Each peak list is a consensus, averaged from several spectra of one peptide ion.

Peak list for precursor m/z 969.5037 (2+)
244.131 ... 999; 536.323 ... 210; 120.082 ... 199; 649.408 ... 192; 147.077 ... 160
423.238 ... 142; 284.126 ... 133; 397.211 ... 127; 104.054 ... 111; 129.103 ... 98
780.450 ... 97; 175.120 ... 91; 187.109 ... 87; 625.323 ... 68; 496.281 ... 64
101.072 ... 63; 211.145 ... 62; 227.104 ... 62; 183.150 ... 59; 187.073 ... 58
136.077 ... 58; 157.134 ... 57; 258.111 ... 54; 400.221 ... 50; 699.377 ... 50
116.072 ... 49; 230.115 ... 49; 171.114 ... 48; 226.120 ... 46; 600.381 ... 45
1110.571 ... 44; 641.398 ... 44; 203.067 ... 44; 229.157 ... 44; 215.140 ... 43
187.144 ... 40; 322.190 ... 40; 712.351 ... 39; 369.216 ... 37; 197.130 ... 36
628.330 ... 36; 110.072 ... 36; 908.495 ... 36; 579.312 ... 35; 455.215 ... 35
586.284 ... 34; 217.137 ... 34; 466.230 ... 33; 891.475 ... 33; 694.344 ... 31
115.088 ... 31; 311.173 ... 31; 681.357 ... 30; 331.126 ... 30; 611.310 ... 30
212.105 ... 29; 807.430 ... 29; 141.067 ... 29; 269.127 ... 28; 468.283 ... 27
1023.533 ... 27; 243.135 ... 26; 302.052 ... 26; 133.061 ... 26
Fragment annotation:
ion	m/z
imm Q	101.072
imm M	104.054
imm F	120.082
b2	171.114
y1	175.120
ASA-H2O internal	212.105
ASA internal	230.115
b4-H2O	311.173
y2	322.190
SDQ internal	331.126
b5	400.221
y3	423.238
y4	536.323
b7	628.330
y5	649.408
b8-H2O	681.357
b8	699.377
Candidate peptides: {"IGASAIDALSDQM(ox)LITFR": "99%"}
PTMs: oxidation on M13
Formula: C84H140N22O28S
Explained intensity: 30%
Bonds covered: 9 of 17
Source protein: PTS system glucitol/sorbitol-specific EIIA component (srlB, P05706)
Residues: 12-29
Order not shown by the fragments: I1-G2, A3-A5, I6-D7, L9-M13

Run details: Sample: Escherichia coli. Ions fragmented via HCD.